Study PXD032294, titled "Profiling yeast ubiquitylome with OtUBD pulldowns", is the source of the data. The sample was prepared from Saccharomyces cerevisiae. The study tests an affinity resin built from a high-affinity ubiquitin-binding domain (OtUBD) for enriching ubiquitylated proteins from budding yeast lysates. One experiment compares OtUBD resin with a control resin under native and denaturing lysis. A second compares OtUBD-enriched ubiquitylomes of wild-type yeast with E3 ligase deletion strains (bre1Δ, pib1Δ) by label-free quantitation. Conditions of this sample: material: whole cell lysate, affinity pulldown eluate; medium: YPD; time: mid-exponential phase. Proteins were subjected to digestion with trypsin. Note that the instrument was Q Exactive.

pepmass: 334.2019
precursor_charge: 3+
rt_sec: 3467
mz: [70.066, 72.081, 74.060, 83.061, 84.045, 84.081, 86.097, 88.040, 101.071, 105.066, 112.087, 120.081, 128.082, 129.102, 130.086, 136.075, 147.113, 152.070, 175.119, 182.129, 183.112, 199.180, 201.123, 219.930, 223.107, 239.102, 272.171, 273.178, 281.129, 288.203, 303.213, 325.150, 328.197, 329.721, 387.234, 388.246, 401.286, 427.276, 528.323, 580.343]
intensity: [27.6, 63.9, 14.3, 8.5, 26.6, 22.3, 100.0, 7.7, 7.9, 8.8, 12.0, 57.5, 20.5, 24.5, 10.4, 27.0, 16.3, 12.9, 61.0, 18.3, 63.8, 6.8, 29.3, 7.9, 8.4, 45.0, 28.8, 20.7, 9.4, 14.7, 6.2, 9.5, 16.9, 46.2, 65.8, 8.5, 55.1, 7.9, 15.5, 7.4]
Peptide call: QVDLTLRR
P(correct): 0.98
Molecular formula: C42H77N15O13 | Calculated monoisotopic mass: 999.5825 Da | Bond coverage: 4 of 7 | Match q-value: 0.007 | Protein match: Histidine permease (HIP1, P06775) | Residues: 572-579 | Residues the ladder does not order: Q1-V2, T5-R7
Peak labels: V immonium (72.08); T immonium (74.06); Q-NH3 immonium (84.05); L/I immonium (86.10); D immonium (88.04); a1 (101.07); R-NH3 immonium (112.09); y1 (175.12); y4 2+ (273.18); b3-H2O (325.15); parent-H2O 3+ (328.20); y5 2+ (329.72); y6 2+ (387.23); y3-NH3 (427.28); y4-NH3 (528.32)